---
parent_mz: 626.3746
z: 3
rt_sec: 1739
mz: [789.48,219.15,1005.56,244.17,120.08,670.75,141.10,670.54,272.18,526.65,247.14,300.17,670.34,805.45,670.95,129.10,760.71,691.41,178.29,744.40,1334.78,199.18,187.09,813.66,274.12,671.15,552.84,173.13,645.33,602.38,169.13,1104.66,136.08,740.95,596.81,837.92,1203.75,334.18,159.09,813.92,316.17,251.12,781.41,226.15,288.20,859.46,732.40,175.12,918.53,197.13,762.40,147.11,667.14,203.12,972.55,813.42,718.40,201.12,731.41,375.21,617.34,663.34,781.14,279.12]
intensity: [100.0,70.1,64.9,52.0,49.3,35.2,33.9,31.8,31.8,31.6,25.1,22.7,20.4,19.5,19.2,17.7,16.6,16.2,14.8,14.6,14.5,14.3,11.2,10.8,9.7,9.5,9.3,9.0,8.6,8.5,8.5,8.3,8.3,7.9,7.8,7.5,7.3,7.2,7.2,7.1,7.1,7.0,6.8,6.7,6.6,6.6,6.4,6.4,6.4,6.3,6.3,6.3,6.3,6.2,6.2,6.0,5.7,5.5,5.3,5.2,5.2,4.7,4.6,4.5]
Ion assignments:
ion	m/z
y(1)-H2O	129.10
y(1)	147.11
immonium W	159.09
y(2)-H2O	226.15
y(2)	244.17
a(2)	272.18
b(2)	300.17
y(3)	375.21
y(14)+++	526.65
y(12)++	691.41
y(13)++	740.95
y(14)++	789.48
Likeliest peptide: LWPVEITRVPLVVMPK
Chance of being right: 90%
Other candidates: none
Elemental formula: C90H149N21O20S
Monoisotopic mass: 1876.1008 Da
Error: +0.6 ppm
Explained intensity: 30%
Cleavages seen: 6 of 15
Protein: Cilia- and flagella-associated protein 70 (Cfap70, D3YVL2)
Protein positions: 306-321
Precursor neutral mass: 1876.102 Da
Order not shown by the fragments: L1-W2, E5-V13
Probable second peptide in the scan: FVSISDLFVPK, 2+, precursor 626.35. Ions: b(2) 247.14, b(3) 334.18, b(7) 762.40, y(7) 805.45, y(8) 918.53, y(9) 1005.56

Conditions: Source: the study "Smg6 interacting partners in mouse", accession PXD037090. Sample origin: Mus musculus. Conditions of this sample: material: chromatoid body from testis; genotype: control (Smg6 floxed, Ngn3-Cre negative); extract: DDX4 immunoprecipitation (chromatoid body isolation). Digestion of the proteins employed trypsin. The mass spectrometer used was LTQ Orbitrap Elite, with HCD as the fragmentation method.